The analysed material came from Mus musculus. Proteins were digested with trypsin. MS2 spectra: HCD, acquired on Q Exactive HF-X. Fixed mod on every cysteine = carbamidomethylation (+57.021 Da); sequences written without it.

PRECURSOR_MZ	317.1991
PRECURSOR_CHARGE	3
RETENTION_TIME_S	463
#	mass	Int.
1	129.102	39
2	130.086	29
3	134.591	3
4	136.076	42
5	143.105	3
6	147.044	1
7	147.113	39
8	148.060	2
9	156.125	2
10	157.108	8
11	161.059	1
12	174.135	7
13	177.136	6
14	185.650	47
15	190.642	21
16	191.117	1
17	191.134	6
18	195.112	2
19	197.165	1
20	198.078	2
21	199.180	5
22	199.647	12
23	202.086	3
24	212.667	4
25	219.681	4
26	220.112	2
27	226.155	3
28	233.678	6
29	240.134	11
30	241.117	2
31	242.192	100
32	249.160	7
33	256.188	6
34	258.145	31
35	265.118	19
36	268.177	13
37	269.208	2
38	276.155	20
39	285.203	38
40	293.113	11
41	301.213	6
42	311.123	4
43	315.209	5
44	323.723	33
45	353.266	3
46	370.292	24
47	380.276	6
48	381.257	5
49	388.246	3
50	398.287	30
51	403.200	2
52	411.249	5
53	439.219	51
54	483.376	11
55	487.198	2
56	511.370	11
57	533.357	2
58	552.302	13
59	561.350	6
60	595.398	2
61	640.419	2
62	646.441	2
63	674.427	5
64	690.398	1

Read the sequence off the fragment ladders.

The neutral mass is 948.575 Da for the 3+ precursor at m/z 317.1991.

The y series goes from the C-terminus, and its starting value is water plus a proton (19.018):
y1 147.113: +128.095 = K
y2 276.155: +129.042 = E
y3 439.219: +163.064 = Y
y4 552.302: +113.083 = L/I
What remains between the final y ion and the whole peptide (MH+)? 397.28 = an unassigned stretch

From a start of one proton (1.007), the b ions read from the N-terminal end:
b2 285.203: +284.196 = a gap that may be K + R (this step gives no order)
b3 398.287: +113.084 = L/I
b4 511.370: +113.083 = L/I
b5 674.427: +163.057 = Y
Delta (MH+ - H2O - last b): 257.15 = a gap that may be E + K, or R + T (this step gives no order)

Combined: <gap 284.196>LLYEK. These steps give only the mass of each gap. Leu and Ile weigh the same, so both are written L.

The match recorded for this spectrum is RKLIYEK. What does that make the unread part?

284.196 = RK (calculated 284.196)
Peptide mass: 948.576 Da (calculated).

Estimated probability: 99%
Interpreted peaks: 147.113 [y1]; 276.155 [y2]; 439.219 [y3]; 220.112 [y3^2]; 552.302 [y4]; 285.203 [b2]; 143.105 [b2^2]; 398.287 [b3]; 199.647 [b3^2]; 511.370 [b4]; 256.188 [b4^2]; 674.427 [b5]; 129.102 [y1-H2O]; 130.086 [y1-NH3]; 258.145 [y2-H2O]; 268.177 [b2-NH3]; 134.591 [b2-NH3^2]; 380.276 [b3-H2O]; 381.257 [b3-NH3]; 190.642 [b3-H2O^2]; 191.134 [b3-NH3^2]; 370.292 [a3]; 483.376 [a4]; 646.441 [a5]; 265.118 [YE-CO internal]; 293.113 [YE internal]; 136.076 [immonium Y]